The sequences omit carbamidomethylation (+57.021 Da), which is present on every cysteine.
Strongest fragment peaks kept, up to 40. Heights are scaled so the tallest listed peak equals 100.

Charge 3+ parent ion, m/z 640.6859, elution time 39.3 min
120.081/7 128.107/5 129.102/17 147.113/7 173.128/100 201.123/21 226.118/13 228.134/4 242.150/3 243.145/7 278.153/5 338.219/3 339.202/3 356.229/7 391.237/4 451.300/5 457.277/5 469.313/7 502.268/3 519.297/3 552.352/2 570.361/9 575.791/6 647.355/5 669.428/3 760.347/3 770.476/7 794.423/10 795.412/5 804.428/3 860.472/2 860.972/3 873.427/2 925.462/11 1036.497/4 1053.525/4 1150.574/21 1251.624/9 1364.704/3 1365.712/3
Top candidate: SILNKLTPQMFQQLMK 0.99
Calculated monoisotopic mass: 1919.0373 Da
Intensity explained: 91%
Source protein: Eukaryotic translation initiation factor 4 gamma 1 (EIF4G1, Q04637)
Protein positions: 766-781
Measured neutral mass: 1919.036 Da
Assignments: 120.081 (immonium F) | 129.102 (y1-H2O) | 147.113 (y1) | 173.128 (a2) | 201.123 (b2) | 226.118 (int PQ) | 228.134 (int LN) | 242.150 (int QL) | 243.145 (int NK) | 278.153 (y2) | 356.229 (int LNK) | 391.237 (y3) | 457.277 (int NKLT) | 469.313 (int ILNK) | 502.268 (y4-NH3) | 519.297 (y4) | 575.791 (y9++) | 647.355 (y5) | 669.428 (b6) | 760.347 (int PQMFQQ) | 770.476 (b7) | 794.423 (y6) | 795.412 (y13-NH3++) | 860.472 (y14++) | 860.972 (y14++ M+1) | 925.462 (y7) | 1036.497 (y8-NH3) | 1053.525 (y8) | 1150.574 (y9) | 1251.624 (y10) | 1364.704 (y11) | 1365.712 (y11 M+1)

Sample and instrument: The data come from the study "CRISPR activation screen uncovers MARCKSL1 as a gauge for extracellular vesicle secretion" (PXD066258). Taxon: Homo sapiens. Proteins were subjected to digestion with trypsin. Method used for fragmentation: HCD.